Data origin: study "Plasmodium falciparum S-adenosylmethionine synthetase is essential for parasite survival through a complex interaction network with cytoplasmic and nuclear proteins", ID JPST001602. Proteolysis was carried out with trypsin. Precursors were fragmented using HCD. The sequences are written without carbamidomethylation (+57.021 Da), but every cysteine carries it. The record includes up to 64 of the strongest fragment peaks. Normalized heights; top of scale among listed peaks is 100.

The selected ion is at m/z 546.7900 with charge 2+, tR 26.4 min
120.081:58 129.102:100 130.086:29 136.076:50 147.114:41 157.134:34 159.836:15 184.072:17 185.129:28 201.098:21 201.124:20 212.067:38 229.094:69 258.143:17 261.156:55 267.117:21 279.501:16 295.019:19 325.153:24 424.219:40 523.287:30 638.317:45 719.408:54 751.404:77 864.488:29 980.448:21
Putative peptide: NNLLDVYNK, confident
Modified residues: none
Chemical formula: C48H77N13O16
Share of listed intensity explained: 67%
Bond coverage: 7 of 8
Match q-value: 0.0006
Fragment matches: 129.102 y1-H2O; 130.086 y1-NH3; 136.076 immonium Y; 147.114 y1; 201.098 a2; 212.067 b2-NH3; 229.094 b2; 261.156 y2; 325.153 b3-NH3; 424.219 y3; 523.287 y4; 638.317 y5; 751.404 y6; 864.488 y7